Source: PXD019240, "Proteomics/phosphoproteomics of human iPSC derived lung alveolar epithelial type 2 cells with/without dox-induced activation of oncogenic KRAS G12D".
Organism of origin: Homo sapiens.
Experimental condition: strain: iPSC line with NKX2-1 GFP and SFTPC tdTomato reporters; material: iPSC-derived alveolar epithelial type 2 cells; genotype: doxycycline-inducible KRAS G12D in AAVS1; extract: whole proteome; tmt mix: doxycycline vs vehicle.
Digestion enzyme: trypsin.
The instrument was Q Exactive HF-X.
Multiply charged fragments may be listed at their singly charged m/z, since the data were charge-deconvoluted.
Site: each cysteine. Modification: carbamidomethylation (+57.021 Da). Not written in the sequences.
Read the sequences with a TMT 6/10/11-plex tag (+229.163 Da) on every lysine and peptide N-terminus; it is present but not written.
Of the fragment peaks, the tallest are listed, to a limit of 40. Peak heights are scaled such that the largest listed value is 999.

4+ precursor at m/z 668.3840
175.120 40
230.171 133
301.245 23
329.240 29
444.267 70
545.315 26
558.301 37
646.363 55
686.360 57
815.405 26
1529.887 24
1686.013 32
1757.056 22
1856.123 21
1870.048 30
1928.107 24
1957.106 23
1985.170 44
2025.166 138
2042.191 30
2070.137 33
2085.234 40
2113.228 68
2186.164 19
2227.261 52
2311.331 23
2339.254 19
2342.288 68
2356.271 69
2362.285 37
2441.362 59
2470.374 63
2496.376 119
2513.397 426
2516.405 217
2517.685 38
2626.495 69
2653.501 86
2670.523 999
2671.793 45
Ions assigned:
  175.12 y1+
  558.30 y5+
  686.36 y7+
  815.41 y8+
  1686.01 y12+
  1928.11 y14+
  2025.17 y15+
  2227.26 y17+
  2342.29 y18+
  329.24 b1+
  444.27 b2+
  545.32 b3+
  646.36 b4+
  1757.06 b10+
  1856.12 b11+
  1985.17 b12+
  2042.19 b13+
  2113.23 b14+
  2311.33 b16+
  301.25 a1+
  2085.23 a14+
  2670.52 prec+
  230.17 cleaved tag
Top hit: VDTTPNQGKKVEGAPTQGR
Estimated confidence: very high
Mods: only the fixed ones | Elemental formula: C106[13C]12H199N30[15N]3O36 | Monoisotopic mass: 2669.5069 Da | Error: -0.0 ppm | Share of listed intensity explained: 60% | Cleavages seen: 13 of 18 | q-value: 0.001 | Species: Homo sapiens | Neutral mass: 2669.507 Da | Order not fixed by the main ion series: N6-Q7, G8-K10, P15-T16, Q17-G18